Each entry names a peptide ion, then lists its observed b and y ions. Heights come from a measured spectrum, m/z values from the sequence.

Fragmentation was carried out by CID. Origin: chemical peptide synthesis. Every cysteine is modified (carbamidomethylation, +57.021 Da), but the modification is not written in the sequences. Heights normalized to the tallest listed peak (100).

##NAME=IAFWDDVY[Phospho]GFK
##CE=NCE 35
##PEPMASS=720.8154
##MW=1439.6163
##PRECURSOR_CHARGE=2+
# m/z  Relative intensity  ion
332.20  7  b3
347.15  1  y5^2+
351.20  6  y3
462.18  2  y7^2+
518.28  7  b4
555.22  5  y8^2+
594.23  12  y4
628.75  100  y9^2+
633.30  13  b5
664.27  16  y10^2+
693.30  35  y5
748.33  4  b6
808.33  19  y6
847.40  2  b7
923.35  36  y7
1090.43  5  b8
1109.43  31  y8
1147.45  2  b9
1256.50  17  y9
1294.52  7  b10
1327.54  5  y10
END

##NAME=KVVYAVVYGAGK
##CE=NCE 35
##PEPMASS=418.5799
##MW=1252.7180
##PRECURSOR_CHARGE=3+
# m/z  Relative intensity  ion
147.11  1  y1
204.13  2  y2
248.13  26  y5^2+
275.17  4  y3
281.17  3  b5^2+
297.67  52  y6^2+
327.24  2  b3
330.71  39  b6^2+
332.19  56  y4
347.20  22  y7^2+
380.24  98  b7^2+
382.72  2  y8^2+
461.77  47  b8^2+
464.25  2  y9^2+
490.30  8  b4
495.26  100  y5
513.78  3  y10^2+
525.80  2  b10^2+
554.31  4  b11^2+
561.34  57  b5
563.32  8  y11^2+
594.32  65  y6
660.41  68  b6
693.39  3  y7
759.48  25  b7
END

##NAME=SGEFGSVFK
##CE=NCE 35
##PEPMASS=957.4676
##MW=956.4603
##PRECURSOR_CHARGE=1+
# m/z  Relative intensity  ion
274.10  5  b3
294.18  9  y2
393.25  17  y3
421.17  10  b4
478.19  15  b5
480.28  15  y4
537.30  23  y5
565.23  10  b6
664.29  24  b7
684.37  100  y6
811.36  25  b8
813.41  15  y7
870.44  5  y8
END

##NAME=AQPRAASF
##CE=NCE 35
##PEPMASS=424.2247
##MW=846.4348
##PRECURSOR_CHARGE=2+
# m/z  Relative intensity  ion
166.09  10  y1
200.10  35  b2
253.12  4  y2
324.68  4  y6^2+
341.69  3  b7^2+
595.33  5  b6
648.35  100  y6
682.36  4  b7
END

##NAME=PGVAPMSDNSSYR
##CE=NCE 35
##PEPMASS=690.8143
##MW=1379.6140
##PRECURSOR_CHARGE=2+
# m/z  Relative intensity  ion
254.15  11  b3
325.19  16  b4
422.24  1  b5
512.25  1  y4
528.72  13  y9^2+
553.28  2  b6
564.24  11  y10^2+
626.29  10  y5
640.31  1  b7
741.32  4  y6
755.34  5  b8
828.35  10  y7
959.39  5  y8
1056.44  100  y9
1127.48  15  y10
1226.55  2  y11
1283.57  2  y12
END

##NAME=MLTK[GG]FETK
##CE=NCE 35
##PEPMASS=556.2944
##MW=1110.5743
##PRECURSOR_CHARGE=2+
# m/z  Relative intensity  ion
245.13  17  b2
248.16  23  y2
346.18  8  b3
377.20  6  y3
383.71  1  y5^2+
434.23  48  y6^2+
490.77  24  y7^2+
524.27  34  y4
588.32  11  b4
735.39  7  b5
766.41  23  y5
864.43  21  b6
867.46  100  y6
965.48  11  b7
980.54  9  y7
END

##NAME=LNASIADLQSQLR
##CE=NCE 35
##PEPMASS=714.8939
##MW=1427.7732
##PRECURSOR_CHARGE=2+
# m/z  Relative intensity  ion
228.13  7  b2
288.20  21  y2
299.17  14  b3
386.20  12  b4
416.26  12  y3
430.24  5  y7^2+
465.75  5  y8^2+
499.29  21  b5
503.29  47  y4
522.30  14  y9^2+
565.81  9  y10^2+
570.32  16  b6
601.33  42  y11^2+
631.35  35  y5
658.35  33  y12^2+
685.35  30  b7
744.44  23  y6
798.44  12  b8
859.46  44  y7
926.49  26  b9
930.50  100  y8
1013.53  9  b10
1043.58  19  y9
1130.62  19  y10
1141.58  14  b11
1201.65  12  y11
1254.67  23  b12
END